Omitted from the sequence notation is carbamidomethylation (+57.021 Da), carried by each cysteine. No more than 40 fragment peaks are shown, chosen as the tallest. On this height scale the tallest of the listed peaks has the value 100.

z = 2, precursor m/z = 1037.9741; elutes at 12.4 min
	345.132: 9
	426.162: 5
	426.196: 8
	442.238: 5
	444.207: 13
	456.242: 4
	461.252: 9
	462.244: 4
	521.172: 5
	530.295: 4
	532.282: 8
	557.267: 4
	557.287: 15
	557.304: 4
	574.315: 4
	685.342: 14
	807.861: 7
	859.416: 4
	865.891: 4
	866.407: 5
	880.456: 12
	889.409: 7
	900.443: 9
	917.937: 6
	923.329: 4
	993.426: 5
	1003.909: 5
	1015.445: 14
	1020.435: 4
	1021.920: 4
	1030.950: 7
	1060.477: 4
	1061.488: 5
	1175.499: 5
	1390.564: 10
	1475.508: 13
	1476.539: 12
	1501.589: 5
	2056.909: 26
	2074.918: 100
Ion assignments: none made
Candidates: no reliable match

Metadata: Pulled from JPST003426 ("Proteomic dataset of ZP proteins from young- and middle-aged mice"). The origin of the sample is Mus musculus. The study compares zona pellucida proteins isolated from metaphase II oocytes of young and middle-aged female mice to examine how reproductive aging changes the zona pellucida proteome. Sample conditions: material: zona pellucida from MII oocytes. For digestion, trypsin was used.